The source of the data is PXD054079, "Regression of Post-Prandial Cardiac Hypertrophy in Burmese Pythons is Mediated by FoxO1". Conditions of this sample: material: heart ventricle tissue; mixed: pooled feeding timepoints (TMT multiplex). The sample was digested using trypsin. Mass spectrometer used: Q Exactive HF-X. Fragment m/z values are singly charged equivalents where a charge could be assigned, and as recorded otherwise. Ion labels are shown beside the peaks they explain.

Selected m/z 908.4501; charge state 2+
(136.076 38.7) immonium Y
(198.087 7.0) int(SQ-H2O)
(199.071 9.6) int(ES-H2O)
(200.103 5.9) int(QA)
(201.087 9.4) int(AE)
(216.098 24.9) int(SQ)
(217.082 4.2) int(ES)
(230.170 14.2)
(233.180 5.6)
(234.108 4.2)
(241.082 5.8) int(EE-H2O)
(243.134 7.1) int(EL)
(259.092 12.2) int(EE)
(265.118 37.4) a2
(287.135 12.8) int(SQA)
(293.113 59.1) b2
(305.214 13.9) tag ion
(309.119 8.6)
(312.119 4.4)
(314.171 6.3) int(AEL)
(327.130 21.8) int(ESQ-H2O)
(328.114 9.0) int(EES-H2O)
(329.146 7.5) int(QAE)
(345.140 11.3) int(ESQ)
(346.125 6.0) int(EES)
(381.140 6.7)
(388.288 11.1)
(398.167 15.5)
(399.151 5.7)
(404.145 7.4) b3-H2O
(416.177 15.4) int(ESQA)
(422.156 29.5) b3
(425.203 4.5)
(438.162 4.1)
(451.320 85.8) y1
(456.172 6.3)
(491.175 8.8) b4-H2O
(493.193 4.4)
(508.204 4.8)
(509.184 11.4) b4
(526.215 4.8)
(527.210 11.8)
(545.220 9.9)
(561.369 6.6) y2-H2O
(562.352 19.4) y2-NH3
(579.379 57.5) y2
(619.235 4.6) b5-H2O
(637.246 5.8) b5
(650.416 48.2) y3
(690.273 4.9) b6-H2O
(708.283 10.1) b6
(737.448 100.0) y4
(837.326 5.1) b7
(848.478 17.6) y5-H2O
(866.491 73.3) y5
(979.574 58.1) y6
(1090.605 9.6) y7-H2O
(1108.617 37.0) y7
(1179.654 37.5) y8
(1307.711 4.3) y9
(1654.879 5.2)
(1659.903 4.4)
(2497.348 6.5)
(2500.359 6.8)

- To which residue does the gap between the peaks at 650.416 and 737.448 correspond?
  Between the peaks lies a gap of 87.032, matching serine (S), for which the residue mass is 87.032.

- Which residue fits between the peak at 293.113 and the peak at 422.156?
  The match is glutamate (E): gap 129.043, residue mass 129.043.

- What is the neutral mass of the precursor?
  1814.886 Da, where the mass equals 2 times (m/z − 1.00728).

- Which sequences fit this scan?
  YEESQAELESAQK[TMTpro] (prob. 99%)

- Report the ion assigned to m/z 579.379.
  m/z 579.379 is y2: the last 2 residues (QK), charge 1+.

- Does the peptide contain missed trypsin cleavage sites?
  Count: 0.

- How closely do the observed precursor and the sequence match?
  The calculated m/z is 908.4502, so the error is -0.1 ppm.

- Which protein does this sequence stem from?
  Myosin heavy chain, cardiac muscle isoform isoform X3 (LOC103050634, A0A9F2QWV4), residues 1550 to 1562.